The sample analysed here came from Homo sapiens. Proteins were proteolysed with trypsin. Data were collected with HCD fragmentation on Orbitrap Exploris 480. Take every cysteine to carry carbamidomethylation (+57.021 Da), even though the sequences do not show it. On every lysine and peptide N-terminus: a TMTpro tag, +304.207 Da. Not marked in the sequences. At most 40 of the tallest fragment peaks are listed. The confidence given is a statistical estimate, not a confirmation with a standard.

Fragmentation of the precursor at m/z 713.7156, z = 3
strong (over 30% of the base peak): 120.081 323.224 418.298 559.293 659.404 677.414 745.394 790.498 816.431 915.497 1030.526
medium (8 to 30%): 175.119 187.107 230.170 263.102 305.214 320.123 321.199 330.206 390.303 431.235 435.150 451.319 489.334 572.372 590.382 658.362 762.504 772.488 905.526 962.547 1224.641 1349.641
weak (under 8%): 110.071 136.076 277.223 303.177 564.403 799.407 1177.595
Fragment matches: y1 +R at 175.119, y2 +Q at 303.177, y3 +Q at 431.235, y4 +Q at 559.293, y5 +V at 658.362, y6 +S at 745.394, y7 +A at 816.431, y8 +V at 915.497, y9 +D at 1030.526, y10 +F at 1177.595, y12 +DG at 1349.641, b1 +I at 418.298, b2 +A at 489.334, b3 +T at 590.382, b4 +S at 677.414, b5 +L at 790.498, b6 +D at 905.526, b7 +G at 962.547, b9 +FD at 1224.641, y7-17 at 799.407, b3-18 at 572.372, b4-18 at 659.404, b5-18 at 772.488, a1 at 390.303, a5 at 762.504, int(SV) at 187.107, int(FD) at 263.102, int(DGF) at 320.123, int(DGFD) at 435.150, immonium F at 120.081, intact tag at 305.214
Candidate sequences: {"IATSLDGFDVASVQQQR": "confident, 99%"}
Calculated mass: 2138.1292 Da; Explained intensity: 88%; Bonds covered: 16 of 16; Source protein: Perilipin-3 (PLIN3, O60664); Location: 214-230; Taxon: Homo sapiens; Precursor neutral mass: 2138.125 Da; Order not fixed by the main ion series: none